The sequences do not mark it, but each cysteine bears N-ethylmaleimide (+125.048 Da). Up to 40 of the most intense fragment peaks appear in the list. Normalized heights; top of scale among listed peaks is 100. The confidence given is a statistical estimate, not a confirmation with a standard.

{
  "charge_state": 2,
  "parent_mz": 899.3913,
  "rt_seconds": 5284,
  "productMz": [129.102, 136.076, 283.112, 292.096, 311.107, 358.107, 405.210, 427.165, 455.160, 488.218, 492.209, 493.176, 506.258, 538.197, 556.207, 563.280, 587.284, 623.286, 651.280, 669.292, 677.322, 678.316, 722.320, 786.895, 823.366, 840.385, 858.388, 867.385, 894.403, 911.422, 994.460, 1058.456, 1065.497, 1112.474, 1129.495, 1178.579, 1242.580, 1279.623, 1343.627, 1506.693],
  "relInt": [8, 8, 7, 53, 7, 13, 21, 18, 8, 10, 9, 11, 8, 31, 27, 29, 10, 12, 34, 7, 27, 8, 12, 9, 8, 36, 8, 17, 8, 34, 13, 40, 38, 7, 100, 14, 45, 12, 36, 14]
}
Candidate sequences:
1. SGM(ox)YTIAM(ox)AYNGTGSNK (prob. 0.99)
Modifications: oxidation on M3 and oxidation on M8; Formula: C74H116N20O28S2; Theoretical neutral mass: 1796.7709 Da; Mass error: -1.6 ppm; Matched intensity: 88%; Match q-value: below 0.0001; Species: Drosophila melanogaster; Precursor neutral mass: 1796.768 Da
Marked peaks: 129.102 = y1-H2O+, 136.076 = Y immonium, 283.112 = int M(ox)Y-CO, 292.096 = b3+, 311.107 = int M(ox)Y, 405.210 = y4+, 427.165 = a4+, 455.160 = b4+, 492.209 = b5-CH4SO+, 506.258 = y5+, 538.197 = b5-H2O+, 556.207 = b5+, 563.280 = y6+, 651.280 = b6-H2O+, 669.292 = b6+, 677.322 = y7+, 722.320 = b7-H2O+, 823.366 = y8-NH3+, 840.385 = y8+, 894.403 = y9-NH3+, 911.422 = y9+, 994.460 = y10-CH4SO+, 1058.456 = y10+, 1065.497 = y11-CH4SO+, 1112.474 = y11-NH3+, 1129.495 = y11+, 1178.579 = y12-CH4SO+, 1242.580 = y12+, 1279.623 = y13-CH4SO+, 1343.627 = y13+, 1506.693 = y14+

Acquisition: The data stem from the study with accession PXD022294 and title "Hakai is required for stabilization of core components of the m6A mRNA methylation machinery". The biological source of the sample is Drosophila melanogaster. Conditions of this sample: strain: S2R+; material: cells; genotype: control knockdown (lacZ dsRNA). Digestion of the proteins employed trypsin. Instrument: Q Exactive Plus; fragmentation: HCD.